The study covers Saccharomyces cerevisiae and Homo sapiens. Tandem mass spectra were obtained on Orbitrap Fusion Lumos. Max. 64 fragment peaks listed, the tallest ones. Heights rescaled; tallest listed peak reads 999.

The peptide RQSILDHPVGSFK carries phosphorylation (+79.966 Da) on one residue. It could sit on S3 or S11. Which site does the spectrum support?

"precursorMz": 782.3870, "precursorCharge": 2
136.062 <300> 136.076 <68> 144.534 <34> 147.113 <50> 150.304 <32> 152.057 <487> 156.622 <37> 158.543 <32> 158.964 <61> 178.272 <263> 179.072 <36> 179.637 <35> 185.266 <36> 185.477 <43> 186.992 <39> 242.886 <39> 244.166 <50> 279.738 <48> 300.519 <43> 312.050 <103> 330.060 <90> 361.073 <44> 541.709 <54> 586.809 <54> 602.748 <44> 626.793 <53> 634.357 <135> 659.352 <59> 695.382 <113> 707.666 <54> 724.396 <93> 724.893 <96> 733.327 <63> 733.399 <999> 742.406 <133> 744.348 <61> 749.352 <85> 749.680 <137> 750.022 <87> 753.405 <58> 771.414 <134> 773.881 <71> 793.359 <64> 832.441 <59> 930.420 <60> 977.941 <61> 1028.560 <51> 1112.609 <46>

The fragment evidence, y6 at 634.357, y7 at 771.414 and b6 at 793.359, agrees with S3 but not with S11. Answer: S3 (RQS[Phospho]ILDHPVGSFK).

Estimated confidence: 0.99
Fragment assignments:
- 147.113: y1
- 586.809: b11-H3PO4++
- 626.793: b11-H2O++
- 634.357: y6
- 695.382: b6-H3PO4
- 733.399: precursor-H3PO4++
- 753.405: y7-H2O
- 771.414: y7
- 773.881: precursor-NH3++
- 793.359: b6
- 832.441: b7-H3PO4
- 930.420: b7
- 1028.560: b9-H3PO4
- 1112.609: y10